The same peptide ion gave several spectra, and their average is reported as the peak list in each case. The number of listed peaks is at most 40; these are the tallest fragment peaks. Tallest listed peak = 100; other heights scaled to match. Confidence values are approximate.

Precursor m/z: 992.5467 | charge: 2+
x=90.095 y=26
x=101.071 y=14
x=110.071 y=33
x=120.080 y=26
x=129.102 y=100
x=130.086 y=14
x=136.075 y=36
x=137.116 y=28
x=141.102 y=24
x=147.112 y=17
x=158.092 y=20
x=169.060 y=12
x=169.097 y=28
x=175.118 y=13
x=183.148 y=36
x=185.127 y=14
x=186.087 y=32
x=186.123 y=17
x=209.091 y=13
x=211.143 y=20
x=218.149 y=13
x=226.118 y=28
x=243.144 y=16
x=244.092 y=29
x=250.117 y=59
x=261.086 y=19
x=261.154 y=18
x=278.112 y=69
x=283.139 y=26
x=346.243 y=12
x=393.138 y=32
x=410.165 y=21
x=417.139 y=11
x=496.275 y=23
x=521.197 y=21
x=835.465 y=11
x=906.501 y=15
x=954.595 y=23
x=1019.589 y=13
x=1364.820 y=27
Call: NYDQVPANKPIVDAIKAK (probable)
Theoretical neutral mass: 1983.0789 Da; Explained intensity: 50%; Bonds covered: 8 of 17; Species: Escherichia coli
Peak identities: immonium Q at 101.071; y(1)-H2O at 129.102; y(1)-NH3 at 130.086; immonium Y at 136.075; y(1) at 147.112; y(2) at 218.149; a(2) at 250.117; b(2)-NH3 at 261.086; b(2) at 278.112; int. PAN at 283.139; y(3) at 346.243; b(3) at 393.138; int. PIVDA at 496.275; b(4) at 521.197; y(9) at 954.595; y(13) at 1364.820

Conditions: Sample from Escherichia coli. Method used for fragmentation: HCD.